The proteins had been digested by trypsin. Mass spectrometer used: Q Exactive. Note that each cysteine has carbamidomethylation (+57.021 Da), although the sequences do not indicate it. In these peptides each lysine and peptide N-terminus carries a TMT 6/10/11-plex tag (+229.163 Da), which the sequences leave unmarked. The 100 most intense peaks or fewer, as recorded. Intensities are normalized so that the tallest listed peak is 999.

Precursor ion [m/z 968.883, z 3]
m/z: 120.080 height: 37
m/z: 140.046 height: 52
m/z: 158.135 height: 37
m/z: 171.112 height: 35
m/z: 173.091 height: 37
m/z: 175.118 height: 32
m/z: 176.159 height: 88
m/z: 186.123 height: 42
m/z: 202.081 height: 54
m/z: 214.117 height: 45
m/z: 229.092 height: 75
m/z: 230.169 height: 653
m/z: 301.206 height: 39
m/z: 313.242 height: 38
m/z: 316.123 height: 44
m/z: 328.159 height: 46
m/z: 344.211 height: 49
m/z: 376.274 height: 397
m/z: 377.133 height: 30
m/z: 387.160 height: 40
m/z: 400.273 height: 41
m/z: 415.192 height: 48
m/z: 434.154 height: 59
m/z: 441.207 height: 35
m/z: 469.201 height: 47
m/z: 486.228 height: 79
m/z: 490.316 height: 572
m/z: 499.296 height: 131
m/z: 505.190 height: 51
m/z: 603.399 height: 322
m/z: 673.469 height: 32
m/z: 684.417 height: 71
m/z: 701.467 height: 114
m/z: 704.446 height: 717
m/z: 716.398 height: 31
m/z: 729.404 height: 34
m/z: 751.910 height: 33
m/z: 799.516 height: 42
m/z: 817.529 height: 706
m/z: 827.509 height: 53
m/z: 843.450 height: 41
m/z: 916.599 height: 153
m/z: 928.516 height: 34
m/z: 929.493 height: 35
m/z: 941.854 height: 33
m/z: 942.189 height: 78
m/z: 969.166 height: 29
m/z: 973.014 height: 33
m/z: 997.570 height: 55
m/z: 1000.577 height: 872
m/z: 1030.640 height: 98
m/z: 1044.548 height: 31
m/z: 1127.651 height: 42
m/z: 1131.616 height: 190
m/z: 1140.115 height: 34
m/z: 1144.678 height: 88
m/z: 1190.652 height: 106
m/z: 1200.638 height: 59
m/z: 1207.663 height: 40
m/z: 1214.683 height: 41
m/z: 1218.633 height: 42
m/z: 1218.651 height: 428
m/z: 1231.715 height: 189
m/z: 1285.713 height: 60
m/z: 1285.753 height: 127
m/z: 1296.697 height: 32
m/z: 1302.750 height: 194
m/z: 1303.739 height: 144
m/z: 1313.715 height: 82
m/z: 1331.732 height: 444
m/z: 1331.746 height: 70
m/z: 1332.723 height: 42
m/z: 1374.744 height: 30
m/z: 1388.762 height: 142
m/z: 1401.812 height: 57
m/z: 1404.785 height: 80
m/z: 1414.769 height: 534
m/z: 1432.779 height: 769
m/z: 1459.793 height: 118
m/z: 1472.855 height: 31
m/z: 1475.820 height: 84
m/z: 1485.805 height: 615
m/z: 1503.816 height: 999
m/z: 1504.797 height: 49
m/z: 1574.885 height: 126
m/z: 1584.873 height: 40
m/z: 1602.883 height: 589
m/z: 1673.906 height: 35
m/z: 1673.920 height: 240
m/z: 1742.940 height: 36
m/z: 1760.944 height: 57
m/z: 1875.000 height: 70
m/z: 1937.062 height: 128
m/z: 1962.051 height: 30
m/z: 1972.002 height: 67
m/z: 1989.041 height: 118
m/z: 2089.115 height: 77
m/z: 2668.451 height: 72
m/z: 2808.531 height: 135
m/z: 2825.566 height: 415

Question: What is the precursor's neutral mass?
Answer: A neutral mass of 2903.627 Da follows from (m/z − 1.00728) × 3.

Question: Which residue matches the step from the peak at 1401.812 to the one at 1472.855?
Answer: The peaks are 71.043 apart, matching alanine (A) with residue mass 71.037.

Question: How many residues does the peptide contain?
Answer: Residues: 21.

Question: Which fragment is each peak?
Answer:
- 1503.816: b10
- 1000.577: b5
- 1432.779: b9
- 704.446: y4
- 817.529: y5
- 230.169: intact tag
- 1485.805: b10-H2O
- 1602.883: b11
- 490.316: y2
- 1414.769: b9-H2O
- 1331.732: b8
- 1218.651: b7
- 376.274: y1
- 603.399: y3
- 1673.920: b12
- 1302.750: y10
- 1131.616: b6
- 1231.715: y9
- 916.599: y6
- 1303.739: a8
- 1574.885: a11
- 1989.041: b15
- 701.467: b2
- 1190.652: a7
- 1030.640: y7
- 1144.678: y8
- 1475.820: a10
- 1313.715: b8-H2O
- 1404.785: a9
- 2089.115: y18-H2O
- 229.092: internal NN
- 1875.000: b14
- 1972.002: b15-NH3
- 1285.713: y10-NH3
- 1200.638: b7-H2O
- 1760.944: b13
- 1401.812: y11
- 202.081: internal SN
- 344.211: b1
- 415.192: internal SNNV
- 328.159: internal NNV
- 214.117: internal NV
- 316.123: internal SNN
- 799.516: y5-H2O
- 1127.651: y8-NH3
- 186.123: internal NV-CO
- 1214.683: y9-NH3
- 1584.873: b11-H2O
- 387.160: internal ASNN
- 173.091: internal TA
- 1742.940: b13-H2O
- 929.493: b14-NH3²⁺
- 171.112: internal AV
- 673.469: a2
- 1044.548: b16²⁺
- 1472.855: y12

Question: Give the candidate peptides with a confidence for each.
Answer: NKPSDMSLTAVASNNVITLNK (confidence 99%)

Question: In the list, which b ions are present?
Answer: b1, b2, b5, b6, b7, b8, b9, b10, b11, b12, b13, b14, b15 and b16.

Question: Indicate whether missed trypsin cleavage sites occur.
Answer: Zero.

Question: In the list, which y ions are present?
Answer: y1, y2, y3, y4, y5, y6, y7, y8, y9, y10, y11 and y12.

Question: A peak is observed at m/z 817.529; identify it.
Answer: The peak at m/z 817.529 belongs to y5, i.e. the last 5 residues (ITLNK), charge 1+.